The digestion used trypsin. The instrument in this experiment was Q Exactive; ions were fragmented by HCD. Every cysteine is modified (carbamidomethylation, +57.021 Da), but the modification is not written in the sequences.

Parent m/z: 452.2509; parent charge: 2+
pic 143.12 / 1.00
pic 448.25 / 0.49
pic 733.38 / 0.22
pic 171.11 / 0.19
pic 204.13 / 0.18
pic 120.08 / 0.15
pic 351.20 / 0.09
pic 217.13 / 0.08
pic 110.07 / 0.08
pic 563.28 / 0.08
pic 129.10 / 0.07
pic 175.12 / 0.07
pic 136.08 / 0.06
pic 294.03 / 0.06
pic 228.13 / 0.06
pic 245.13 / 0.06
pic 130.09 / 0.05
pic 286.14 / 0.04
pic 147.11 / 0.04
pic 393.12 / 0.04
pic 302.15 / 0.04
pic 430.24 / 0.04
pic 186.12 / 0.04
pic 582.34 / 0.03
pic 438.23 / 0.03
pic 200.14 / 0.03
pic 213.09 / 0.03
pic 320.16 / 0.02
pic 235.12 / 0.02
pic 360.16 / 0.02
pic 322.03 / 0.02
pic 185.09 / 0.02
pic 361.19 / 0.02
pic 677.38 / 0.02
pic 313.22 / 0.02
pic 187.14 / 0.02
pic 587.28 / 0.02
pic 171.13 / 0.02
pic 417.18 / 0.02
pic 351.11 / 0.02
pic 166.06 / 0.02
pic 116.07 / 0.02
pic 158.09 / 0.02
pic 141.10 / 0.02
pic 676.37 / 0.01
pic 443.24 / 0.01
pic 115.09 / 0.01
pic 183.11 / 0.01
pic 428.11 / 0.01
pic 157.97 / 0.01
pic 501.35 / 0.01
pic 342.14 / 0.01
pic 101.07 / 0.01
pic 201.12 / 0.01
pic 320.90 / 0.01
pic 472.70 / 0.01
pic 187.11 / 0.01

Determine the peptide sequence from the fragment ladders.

The precursor appears at m/z 452.2509 with charge 2+; its neutral mass is 902.487 Da.

y ions, from the C-terminus, starting at water plus a proton (19.018):
y1 147.11: +128.09 = K
y2 204.13: +57.02 = G
y3 351.20: +147.07 = F
y4 448.25: +97.05 = P
y5 563.28: +115.03 = D
y6 676.37: +113.09 = L/I
y7 733.38: +57.01 = G
MH+ minus the last y ion: 170.11 = a gap that may be A + V, or G + L/I (this step gives no order)

For the b series, read from the N-terminus and start from a proton (1.007):
b2 171.11: +170.10 = a gap that may be A + V, or G + L/I (this step gives no order)
b3 228.13: +57.02 = G

These singly charged ions give only part of the sequence: <gap 170.10>GLDPFGK. Read L as L or I.

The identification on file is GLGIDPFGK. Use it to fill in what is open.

170.10 = GL (calculated 170.106)
Total: 902.486 Da calculated, 902.487 Da from the precursor.

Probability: 99%
Interpreted peaks: 147.11 is y1, 204.13 is y2, 351.20 is y3, 448.25 is y4, 563.28 is y5, 676.37 is y6, 733.38 is y7, 171.11 is b2, 228.13 is b3, 129.10 is y1-18, 130.09 is y1-17, 186.12 is y2-18, 187.11 is y2-17, 430.24 is y4-18, 438.23 is b5-18, 143.12 is a2, 200.14 is a3, 443.24 is p-18^2, 185.09 is internal DP-28, 213.09 is internal DP, 217.13 is internal PF-28, 245.13 is internal PF, 286.14 is internal GID, 302.15 is internal PFG, 360.16 is internal DPF, 417.18 is internal DPFG, 120.08 is imm(F)